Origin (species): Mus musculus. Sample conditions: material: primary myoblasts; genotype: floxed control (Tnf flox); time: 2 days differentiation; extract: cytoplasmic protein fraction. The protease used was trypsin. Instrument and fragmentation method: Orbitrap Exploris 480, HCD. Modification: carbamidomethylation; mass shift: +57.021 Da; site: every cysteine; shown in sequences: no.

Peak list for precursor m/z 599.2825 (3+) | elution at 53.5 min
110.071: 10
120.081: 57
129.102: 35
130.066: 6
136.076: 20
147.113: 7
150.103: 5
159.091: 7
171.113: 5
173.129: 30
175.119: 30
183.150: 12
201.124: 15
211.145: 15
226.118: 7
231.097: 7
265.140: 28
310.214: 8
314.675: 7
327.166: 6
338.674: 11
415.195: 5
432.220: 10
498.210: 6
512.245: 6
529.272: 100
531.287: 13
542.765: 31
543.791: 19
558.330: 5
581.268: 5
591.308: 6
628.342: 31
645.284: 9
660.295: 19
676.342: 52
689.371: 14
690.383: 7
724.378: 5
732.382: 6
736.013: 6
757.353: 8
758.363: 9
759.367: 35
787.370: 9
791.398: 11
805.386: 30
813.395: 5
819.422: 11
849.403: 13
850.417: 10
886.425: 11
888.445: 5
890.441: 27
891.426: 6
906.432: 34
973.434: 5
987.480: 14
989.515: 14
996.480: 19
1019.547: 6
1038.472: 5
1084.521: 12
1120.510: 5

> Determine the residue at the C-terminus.
R (arginine).

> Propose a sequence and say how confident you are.
TN[Deamidated]KWEVMTEFPQER (0.95)

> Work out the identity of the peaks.
120.081	Imm-F
159.091	Imm-W
175.119	y1+
226.118	PQ internal
231.097	TE internal
265.140	y4++
327.166	b3-H2O+
338.674	y5++
415.195	y3-NH3+
432.220	y3+
512.245	y4-NH3+
529.272	y4+
660.295	b5+
676.342	y5+
759.367	b6+
787.370	y6-H2O+
805.386	y6+
906.432	y7+

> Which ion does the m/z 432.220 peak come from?
It is y3+ at m/z 432.220: the last 3 residues (QER), charge 1+.

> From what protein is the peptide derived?
Kelch-like protein 41 (Klhl41, A2AUC9), residues 519 to 532.